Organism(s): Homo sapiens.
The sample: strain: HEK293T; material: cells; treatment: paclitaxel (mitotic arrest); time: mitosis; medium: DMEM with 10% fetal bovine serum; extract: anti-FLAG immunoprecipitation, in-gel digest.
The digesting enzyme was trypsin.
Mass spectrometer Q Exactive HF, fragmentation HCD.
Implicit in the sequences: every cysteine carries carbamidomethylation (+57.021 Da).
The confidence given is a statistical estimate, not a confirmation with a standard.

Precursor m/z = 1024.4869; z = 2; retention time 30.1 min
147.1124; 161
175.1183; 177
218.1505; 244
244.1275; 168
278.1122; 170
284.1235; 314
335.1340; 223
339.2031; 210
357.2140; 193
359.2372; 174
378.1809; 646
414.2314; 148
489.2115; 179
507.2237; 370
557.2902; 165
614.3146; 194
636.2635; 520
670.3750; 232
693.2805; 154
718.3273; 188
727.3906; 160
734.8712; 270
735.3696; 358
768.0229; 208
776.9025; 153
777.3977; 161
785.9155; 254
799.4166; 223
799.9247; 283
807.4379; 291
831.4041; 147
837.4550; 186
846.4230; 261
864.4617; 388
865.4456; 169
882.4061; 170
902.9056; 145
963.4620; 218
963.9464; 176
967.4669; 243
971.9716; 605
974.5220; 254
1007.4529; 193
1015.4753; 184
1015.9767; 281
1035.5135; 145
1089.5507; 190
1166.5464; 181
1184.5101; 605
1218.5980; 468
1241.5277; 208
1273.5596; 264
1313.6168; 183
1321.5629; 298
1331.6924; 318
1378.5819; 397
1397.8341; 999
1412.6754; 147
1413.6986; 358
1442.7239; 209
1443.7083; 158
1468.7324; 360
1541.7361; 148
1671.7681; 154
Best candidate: no reliable match
Observed mass: 2046.959 Da